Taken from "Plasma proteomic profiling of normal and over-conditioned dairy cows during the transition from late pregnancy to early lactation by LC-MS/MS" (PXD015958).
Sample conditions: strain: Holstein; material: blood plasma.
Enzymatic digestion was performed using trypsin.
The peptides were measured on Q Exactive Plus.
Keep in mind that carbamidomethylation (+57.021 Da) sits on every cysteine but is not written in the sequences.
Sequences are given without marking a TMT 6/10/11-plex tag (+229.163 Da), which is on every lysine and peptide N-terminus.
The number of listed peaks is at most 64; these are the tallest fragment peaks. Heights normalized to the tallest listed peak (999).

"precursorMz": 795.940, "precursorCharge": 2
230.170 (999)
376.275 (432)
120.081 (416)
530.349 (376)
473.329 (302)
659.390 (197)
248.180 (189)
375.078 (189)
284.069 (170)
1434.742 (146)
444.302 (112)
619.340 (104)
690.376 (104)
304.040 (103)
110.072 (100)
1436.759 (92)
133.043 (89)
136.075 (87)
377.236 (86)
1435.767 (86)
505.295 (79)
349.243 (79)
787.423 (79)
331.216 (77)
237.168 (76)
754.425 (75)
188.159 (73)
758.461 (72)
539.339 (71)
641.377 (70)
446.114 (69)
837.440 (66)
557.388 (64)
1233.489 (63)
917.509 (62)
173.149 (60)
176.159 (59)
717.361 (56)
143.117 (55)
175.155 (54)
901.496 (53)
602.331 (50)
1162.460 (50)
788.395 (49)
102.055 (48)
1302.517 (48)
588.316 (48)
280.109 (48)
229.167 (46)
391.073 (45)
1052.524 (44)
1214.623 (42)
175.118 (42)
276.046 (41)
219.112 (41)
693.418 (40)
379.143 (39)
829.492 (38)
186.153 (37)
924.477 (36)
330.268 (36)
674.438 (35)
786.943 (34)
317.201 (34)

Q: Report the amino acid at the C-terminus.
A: K = lysine.

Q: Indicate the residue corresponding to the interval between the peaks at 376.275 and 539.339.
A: The match is tyrosine (Y): gap 163.064, residue mass 163.063.

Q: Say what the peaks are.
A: 120.08 F immonium, 136.08 Y immonium, 230.17 cleaved tag, 349.24 a1, 376.28 y1, 377.24 b1, 505.30 b2, 539.34 y2, 619.34 b3, 690.38 b4, 754.43 y4, 786.94 prec-H2O(2+), 787.42 prec-NH3(2+), 837.44 b5, 901.50 y5, 924.48 b6, 1052.52 b7, 1214.62 y8

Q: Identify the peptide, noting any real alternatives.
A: FQNAFSQYK
Probability correct: 0.99

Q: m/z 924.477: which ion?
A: The peak at m/z 924.477 is the ion b6, which here means the first 6 residues (FQNAFS), charge 1+.